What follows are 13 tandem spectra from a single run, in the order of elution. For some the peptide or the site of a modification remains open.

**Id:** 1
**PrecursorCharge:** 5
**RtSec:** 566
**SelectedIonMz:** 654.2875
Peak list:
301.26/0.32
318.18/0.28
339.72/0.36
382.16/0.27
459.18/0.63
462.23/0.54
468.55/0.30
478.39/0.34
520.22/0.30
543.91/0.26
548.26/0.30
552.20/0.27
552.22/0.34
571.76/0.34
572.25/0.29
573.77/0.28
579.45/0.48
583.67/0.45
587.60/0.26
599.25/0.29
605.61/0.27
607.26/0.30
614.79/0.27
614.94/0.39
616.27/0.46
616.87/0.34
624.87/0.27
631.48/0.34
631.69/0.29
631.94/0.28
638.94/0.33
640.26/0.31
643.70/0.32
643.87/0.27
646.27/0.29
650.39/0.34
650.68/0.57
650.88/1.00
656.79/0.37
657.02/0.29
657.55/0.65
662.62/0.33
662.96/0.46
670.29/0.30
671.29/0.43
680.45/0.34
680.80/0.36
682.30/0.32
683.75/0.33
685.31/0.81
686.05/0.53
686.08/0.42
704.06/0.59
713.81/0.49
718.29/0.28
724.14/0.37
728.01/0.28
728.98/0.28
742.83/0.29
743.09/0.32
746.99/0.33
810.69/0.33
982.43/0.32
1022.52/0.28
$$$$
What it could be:
* DGQGTAGGHGSGGGQRPGGGHGSGGGQGPGDGH(+57.02)GSGGGK 0.15
* DGQGTAGGH(+57.02)GSGGGQRPGGGHGSGGGQGPGDGHGSGGGK 0.10
* DGQGTAGGHGSGGGQRPGGGH(+57.02)GSGGGQGPGDGHGSGGGK 0.10
Localization is not certain.
Fragment matches (first sequence): 318.18 y4; 382.16 b9-H2O++; 459.18 b5; 462.23 y6; 520.22 y12++; 614.94 b22+++; 650.68 precursor-H2O^5; 650.88 precursor-NH3^5; 662.96 b24+++; 682.30 b16-NH3++; 810.69 y29+++; 982.43 y11

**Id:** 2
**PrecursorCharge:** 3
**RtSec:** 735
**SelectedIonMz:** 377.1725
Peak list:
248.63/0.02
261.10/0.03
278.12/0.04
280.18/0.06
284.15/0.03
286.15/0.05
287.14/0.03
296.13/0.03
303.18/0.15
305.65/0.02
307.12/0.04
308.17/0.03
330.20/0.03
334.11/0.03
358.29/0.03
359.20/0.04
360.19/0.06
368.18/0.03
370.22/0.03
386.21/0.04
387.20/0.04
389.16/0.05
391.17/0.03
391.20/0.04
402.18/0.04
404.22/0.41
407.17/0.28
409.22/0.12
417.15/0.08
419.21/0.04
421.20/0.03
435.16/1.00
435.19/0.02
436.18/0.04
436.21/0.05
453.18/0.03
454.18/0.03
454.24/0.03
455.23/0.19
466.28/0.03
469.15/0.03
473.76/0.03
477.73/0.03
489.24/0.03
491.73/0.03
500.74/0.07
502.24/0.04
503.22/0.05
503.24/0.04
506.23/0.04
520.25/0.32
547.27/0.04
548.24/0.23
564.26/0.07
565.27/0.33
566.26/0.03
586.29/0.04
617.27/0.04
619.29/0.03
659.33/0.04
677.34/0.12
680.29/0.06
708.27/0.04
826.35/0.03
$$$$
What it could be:
* EEH(+57.02)LC(+57.02)TQR 0.70
Fragment matches: 280.18 internal-H(+57.02)L-CO; 286.15 y2-NH3; 303.18 y2; 308.17 internal-H(+57.02)L; 386.21 y3-H2O; 387.20 y3-NH3; 404.22 y3; 435.16 b3-H2O; 436.21 y6++; 453.18 b3; 491.73 y7-H2O++; 500.74 y7++; 548.24 b4-H2O; 564.26 y4; 566.26 b4; 659.33 y5-H2O; 677.34 y5; 708.27 b5-H2O

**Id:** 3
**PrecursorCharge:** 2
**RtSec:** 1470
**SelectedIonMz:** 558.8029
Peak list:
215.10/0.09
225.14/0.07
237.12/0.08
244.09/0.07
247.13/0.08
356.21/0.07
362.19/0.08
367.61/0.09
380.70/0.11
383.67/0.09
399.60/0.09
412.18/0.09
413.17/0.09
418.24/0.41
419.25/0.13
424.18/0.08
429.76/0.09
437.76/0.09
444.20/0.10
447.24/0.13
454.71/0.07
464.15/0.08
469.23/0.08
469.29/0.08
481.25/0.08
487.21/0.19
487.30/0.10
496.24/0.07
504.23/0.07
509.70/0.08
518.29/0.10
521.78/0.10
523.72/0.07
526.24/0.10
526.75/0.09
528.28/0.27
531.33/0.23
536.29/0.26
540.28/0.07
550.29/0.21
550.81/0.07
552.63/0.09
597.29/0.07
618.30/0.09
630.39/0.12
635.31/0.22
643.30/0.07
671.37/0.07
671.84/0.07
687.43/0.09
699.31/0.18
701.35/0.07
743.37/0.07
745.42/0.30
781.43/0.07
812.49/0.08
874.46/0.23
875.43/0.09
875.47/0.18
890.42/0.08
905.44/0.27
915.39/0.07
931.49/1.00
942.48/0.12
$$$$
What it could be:
* (+57.02)-KGEDVLGSVR 0.85
Fragment matches: 225.14 b2-H2O; 418.24 y4; 487.21 b4; 531.33 y5; 550.29 precursor-NH3++; 630.39 y6; 745.42 y7; 874.46 y8; 931.49 y9; 942.48 b9

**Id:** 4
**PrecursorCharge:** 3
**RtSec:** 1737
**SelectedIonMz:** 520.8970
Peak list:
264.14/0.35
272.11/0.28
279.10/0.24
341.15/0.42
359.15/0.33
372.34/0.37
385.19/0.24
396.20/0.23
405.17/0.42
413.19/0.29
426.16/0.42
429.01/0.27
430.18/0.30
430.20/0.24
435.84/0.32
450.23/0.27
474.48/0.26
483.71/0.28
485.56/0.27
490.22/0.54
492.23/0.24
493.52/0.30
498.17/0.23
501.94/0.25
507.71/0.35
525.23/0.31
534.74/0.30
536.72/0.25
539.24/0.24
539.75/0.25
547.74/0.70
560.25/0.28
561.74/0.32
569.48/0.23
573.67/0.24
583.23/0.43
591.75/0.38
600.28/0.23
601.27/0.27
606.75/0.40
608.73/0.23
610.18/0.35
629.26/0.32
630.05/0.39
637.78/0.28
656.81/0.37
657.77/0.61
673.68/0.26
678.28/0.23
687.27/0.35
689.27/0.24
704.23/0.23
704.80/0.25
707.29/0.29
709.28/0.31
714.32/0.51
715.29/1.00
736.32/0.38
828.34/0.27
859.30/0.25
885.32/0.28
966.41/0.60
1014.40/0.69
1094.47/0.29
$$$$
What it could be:
* DDKPVNC(+57.02)HQYDGL 0.45
Fragment matches: 341.15 b3-H2O; 359.15 b3; 483.71 b8++; 547.74 b9++; 629.26 b10++; 656.81 y11-H2O++; 678.28 b11-NH3++; 714.32 y6-H2O; 715.29 b12++; 736.32 internal-PVNC(+57.02)HQ; 966.41 b8; 1094.47 b9

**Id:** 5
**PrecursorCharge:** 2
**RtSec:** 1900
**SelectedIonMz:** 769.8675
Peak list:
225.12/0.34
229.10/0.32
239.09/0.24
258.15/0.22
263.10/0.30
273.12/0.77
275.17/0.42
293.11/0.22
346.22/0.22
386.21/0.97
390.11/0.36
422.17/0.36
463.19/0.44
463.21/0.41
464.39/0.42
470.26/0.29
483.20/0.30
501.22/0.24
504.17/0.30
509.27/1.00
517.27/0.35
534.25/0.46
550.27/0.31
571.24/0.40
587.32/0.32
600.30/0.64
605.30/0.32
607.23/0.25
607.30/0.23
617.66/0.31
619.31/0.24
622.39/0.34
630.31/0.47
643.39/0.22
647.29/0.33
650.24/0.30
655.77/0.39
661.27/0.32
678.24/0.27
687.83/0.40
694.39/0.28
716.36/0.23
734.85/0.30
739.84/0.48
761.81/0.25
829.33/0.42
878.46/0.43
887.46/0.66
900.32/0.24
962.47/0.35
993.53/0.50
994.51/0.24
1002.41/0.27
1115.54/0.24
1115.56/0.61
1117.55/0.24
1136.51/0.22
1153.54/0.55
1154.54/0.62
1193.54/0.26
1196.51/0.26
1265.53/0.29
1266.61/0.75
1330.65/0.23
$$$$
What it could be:
* (+57.02)-SQIC(+57.02)DNAALYAQK 0.70
Fragment matches: 258.15 y2-NH3; 273.12 b2; 275.17 y2; 386.21 b3; 509.27 y4; 661.27 b5; 829.33 b7-NH3; 878.46 y8; 1136.51 y10-NH3; 1153.54 y10; 1154.54 y10 isotope; 1193.54 b10; 1266.61 y11

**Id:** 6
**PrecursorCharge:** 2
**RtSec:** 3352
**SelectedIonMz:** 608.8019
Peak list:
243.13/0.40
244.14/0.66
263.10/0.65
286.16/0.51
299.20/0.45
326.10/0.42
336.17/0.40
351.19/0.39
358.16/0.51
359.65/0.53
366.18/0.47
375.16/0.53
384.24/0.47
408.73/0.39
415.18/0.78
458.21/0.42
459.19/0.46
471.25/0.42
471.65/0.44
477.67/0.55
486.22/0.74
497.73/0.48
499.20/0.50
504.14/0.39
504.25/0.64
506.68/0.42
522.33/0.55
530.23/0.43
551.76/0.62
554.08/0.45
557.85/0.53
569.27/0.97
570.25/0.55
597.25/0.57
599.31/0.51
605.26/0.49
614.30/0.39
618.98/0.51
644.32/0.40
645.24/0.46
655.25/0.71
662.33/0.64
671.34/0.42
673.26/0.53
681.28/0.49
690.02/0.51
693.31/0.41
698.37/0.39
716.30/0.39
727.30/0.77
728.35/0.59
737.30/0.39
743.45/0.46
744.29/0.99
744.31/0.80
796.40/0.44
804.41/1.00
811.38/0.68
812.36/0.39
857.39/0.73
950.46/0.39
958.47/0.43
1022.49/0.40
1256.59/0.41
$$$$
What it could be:
* EEVGEEAIVEL 0.60
Fragment matches: 243.13 y2-H2O; 358.16 b3; 415.18 b4; 655.25 b6-H2O; 673.26 b6; 716.30 a7; 744.31 b7; 857.39 b8

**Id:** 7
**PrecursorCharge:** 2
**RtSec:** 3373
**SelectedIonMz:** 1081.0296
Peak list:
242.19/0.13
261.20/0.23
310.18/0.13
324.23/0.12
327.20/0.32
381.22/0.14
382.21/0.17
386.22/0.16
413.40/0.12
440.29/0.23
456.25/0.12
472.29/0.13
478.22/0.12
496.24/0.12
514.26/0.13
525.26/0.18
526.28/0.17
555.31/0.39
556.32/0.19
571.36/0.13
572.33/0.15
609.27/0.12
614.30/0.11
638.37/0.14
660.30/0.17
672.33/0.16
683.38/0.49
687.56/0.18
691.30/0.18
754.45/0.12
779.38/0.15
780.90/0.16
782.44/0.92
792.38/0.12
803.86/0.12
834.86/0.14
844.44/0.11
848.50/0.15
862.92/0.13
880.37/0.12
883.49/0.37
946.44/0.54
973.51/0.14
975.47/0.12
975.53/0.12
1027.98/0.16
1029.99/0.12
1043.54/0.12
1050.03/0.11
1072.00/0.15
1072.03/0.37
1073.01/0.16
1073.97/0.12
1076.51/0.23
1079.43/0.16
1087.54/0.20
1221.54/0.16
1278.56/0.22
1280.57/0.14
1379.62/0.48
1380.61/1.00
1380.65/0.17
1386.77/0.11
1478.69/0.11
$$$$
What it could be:
* (+57.02)-IVGLDQVTGM(+15.99)TETAFGSAYK 0.75
Fragment matches: 242.19 a2; 310.18 y2; 327.20 b3; 381.22 y3; 440.29 b4; 525.26 y5; 555.31 b5; 672.33 y6; 683.38 b6; 782.44 b7; 803.86 y15++; 883.49 b8; 946.44 y18++; 1072.03 precursor-H2O++; 1087.54 b10; 1221.54 y11; 1278.56 y12; 1379.62 y13; 1478.69 y14

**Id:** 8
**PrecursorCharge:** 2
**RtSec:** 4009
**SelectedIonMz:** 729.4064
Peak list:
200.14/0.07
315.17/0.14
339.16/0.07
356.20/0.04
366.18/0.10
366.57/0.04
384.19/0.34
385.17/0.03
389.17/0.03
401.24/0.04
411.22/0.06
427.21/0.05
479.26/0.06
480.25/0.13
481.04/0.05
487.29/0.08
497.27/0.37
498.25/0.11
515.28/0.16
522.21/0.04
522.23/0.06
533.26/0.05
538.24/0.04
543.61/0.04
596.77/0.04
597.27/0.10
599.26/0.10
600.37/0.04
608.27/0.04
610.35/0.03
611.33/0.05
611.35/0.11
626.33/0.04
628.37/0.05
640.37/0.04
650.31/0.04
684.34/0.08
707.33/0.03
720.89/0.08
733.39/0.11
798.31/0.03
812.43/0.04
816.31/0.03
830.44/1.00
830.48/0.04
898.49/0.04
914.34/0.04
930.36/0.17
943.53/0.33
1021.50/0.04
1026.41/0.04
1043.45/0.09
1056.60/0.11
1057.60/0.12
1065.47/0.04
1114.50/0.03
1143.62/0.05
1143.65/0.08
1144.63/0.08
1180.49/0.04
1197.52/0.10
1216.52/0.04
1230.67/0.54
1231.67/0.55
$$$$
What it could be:
* (+57.02)-EKSILQAQERAK 0.35
Fragment matches: 315.17 b2; 384.19 b3-H2O; 385.17 b3-NH3; 487.29 a4; 497.27 b4-H2O; 498.25 b4-NH3; 515.28 b4; 600.37 a5; 610.35 b5-H2O; 611.35 b5-NH3; 628.37 b5; 720.89 precursor-NH3++; 812.43 y7-H2O; 830.44 y7; 943.53 y8; 1056.60 y9; 1057.60 y9 isotope; 1143.65 y10

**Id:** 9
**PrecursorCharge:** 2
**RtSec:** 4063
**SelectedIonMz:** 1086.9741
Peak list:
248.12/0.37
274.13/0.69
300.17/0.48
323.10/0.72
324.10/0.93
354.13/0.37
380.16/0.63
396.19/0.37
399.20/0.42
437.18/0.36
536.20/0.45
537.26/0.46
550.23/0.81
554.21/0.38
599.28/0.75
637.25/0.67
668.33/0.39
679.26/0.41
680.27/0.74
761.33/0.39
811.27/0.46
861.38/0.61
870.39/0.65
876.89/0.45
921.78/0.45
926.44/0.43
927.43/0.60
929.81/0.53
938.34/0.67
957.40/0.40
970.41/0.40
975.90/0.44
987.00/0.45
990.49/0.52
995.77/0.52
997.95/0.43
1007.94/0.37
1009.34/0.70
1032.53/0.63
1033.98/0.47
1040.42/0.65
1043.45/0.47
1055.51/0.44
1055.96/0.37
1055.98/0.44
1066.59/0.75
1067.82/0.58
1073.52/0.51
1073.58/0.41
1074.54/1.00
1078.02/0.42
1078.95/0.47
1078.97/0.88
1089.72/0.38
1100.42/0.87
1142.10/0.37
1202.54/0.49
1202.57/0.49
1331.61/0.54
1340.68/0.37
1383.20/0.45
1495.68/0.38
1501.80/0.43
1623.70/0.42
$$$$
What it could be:
* HSSSTVFDLVEEYENIC(+57.02)GS 0.75
Fragment matches: 323.10 y3; 537.26 b10++; 550.23 y5; 599.28 b6; 861.38 b8; 1055.51 b10-H2O; 1073.52 b10; 1100.42 y9; 1202.57 b11; 1331.61 b12; 1623.70 b14

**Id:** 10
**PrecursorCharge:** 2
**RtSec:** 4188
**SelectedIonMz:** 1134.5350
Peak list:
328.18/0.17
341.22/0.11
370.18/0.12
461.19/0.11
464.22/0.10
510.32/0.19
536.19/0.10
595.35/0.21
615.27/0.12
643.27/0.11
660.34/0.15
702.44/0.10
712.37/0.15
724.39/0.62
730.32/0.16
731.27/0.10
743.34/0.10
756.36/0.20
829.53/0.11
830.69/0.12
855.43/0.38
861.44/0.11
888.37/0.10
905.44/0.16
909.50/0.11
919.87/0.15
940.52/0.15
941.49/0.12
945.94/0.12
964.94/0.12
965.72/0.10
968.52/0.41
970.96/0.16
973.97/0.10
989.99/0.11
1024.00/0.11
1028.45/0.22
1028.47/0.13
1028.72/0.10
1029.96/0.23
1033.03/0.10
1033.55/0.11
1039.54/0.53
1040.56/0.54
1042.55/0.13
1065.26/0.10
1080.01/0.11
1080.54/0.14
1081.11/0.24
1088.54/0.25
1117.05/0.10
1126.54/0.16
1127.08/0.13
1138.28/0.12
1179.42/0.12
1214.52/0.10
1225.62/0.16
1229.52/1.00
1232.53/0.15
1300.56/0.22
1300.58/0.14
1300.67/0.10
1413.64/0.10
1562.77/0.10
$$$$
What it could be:
* LVDPLGEMLAPSWEEHATC(+57.02)L 0.90
Fragment matches: 328.18 b3; 464.22 y4; 595.35 b6; 615.27 y10++; 724.39 b7; 730.32 y6; 855.43 b8; 940.52 a9; 968.52 b9; 970.96 y17++; 1028.47 y18++; 1039.54 b10; 1229.52 y10; 1300.56 y11; 1413.64 y12

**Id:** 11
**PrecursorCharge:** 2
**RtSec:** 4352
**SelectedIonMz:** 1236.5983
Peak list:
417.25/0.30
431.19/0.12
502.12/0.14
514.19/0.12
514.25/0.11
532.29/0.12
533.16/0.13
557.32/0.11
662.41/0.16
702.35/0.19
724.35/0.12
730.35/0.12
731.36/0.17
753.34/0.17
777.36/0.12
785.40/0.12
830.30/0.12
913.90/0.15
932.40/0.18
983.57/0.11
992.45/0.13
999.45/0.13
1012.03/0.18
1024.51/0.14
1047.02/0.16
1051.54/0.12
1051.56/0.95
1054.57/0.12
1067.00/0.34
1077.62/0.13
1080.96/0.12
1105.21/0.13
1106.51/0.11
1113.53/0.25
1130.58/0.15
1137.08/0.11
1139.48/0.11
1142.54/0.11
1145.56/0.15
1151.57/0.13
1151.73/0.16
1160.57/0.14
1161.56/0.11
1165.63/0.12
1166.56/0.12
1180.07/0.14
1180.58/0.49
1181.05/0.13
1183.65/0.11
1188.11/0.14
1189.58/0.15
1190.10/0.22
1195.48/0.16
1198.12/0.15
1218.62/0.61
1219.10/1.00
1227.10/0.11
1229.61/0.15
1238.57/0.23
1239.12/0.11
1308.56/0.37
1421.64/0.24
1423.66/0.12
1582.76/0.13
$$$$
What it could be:
* (+57.02)-VFIMDNC(+57.02)EELIPEYLNFIR 0.40
Fragment matches: 417.25 b3; 532.29 y4-NH3; 533.16 internal-NC(+57.02)EE; 662.41 y5; 777.36 b6; 1051.56 y8; 1195.48 b9; 1308.56 b10; 1421.64 b11

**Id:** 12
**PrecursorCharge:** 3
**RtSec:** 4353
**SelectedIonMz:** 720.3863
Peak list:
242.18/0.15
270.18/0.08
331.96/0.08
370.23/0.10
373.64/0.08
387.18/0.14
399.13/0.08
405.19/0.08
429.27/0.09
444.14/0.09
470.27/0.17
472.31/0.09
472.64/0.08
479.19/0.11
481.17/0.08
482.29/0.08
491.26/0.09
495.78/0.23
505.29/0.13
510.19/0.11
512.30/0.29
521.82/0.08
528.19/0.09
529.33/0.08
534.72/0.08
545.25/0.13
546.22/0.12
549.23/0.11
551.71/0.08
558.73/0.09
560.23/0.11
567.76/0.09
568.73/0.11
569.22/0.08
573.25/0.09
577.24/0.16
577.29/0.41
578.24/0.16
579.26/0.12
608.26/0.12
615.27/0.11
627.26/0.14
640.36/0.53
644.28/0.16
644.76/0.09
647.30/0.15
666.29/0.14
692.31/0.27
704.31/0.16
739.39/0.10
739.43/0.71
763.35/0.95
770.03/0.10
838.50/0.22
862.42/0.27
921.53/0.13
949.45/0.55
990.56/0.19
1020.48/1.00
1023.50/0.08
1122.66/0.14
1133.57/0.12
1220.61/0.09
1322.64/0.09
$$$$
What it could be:
* (+57.02)-LVLEQVVTSIASVADTAEEK 0.70
Fragment matches: 242.18 a2; 270.18 b2; 387.18 y3-H2O; 405.19 y3; 512.30 b4; 577.29 y5; 640.36 b5; 692.31 y6; 739.43 b6; 763.35 y7; 838.50 b7; 862.42 y8; 921.53 b8-H2O; 949.45 y9; 1020.48 y10; 1122.66 b10-NH3; 1133.57 y11; 1220.61 y12

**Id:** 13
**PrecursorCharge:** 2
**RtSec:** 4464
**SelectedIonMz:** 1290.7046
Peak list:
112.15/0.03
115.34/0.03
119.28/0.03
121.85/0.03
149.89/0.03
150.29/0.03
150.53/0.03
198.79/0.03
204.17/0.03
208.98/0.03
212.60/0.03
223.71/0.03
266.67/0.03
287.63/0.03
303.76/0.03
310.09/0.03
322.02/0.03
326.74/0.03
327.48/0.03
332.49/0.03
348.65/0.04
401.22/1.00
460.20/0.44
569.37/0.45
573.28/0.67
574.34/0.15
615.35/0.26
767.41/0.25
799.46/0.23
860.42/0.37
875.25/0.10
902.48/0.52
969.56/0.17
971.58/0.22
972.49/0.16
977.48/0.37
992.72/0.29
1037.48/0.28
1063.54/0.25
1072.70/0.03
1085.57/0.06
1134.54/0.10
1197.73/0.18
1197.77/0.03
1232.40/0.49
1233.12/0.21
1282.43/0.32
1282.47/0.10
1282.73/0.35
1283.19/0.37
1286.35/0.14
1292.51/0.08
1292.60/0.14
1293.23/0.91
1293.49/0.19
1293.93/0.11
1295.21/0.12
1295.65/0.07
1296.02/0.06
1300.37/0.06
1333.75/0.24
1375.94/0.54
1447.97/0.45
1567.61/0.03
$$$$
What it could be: unknown

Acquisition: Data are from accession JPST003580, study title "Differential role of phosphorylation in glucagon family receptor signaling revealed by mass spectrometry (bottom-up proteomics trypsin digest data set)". The biological material was derived from Homo sapiens. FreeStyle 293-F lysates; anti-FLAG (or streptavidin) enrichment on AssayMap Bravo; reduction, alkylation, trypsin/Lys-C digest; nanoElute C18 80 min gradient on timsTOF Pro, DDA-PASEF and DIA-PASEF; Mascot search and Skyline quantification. Experimental condition: strain: FreeStyle 293-F; material: cells; treatment: vehicle (DMSO); time: 10 min. Proteolysis was carried out with trypsin.